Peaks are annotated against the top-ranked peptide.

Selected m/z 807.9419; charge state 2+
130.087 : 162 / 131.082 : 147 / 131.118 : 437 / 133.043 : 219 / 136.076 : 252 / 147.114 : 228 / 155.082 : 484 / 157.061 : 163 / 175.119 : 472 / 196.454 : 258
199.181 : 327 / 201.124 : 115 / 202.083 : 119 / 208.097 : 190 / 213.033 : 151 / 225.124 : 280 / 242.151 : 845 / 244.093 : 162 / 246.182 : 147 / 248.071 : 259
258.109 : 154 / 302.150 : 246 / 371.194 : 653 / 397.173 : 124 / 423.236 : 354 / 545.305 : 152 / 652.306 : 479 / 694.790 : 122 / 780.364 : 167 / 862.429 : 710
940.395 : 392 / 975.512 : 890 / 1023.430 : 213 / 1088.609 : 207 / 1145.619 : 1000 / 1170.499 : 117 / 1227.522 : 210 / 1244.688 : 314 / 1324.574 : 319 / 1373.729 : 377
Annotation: y1 = 175.119 | y4 = 545.305 | y7 = 862.429 | y8 = 975.512 | y10 = 1145.619 | y11 = 1244.688 | y12 = 1373.729 | b2 = 242.151 | b3 = 371.194 | b2-NH3 = 225.124 | LS internal = 201.124 | QE internal = 258.109
Plausible peptides:
  LQEVGILSTEELQR (99%)
PTMs: none
Elemental formula: C69H119N19O25
Intensity explained: 47%
Bonds covered: 7 of 13
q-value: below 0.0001
Neutral mass: 1613.869 Da
Residues whose order the peaks leave open: L1-Q2, G5-I6, S8-E10, E11-Q13

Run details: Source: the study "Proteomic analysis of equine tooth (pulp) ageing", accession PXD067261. Species sampled: Equus caballus. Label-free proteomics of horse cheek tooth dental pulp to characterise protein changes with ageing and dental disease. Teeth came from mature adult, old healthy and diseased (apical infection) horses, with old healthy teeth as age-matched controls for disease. Recorded for this sample: material: dental pulp of cheek tooth; extract: guanidine hydrochloride extract. Digestion: trypsin. Instrument of acquisition: Q Exactive HF.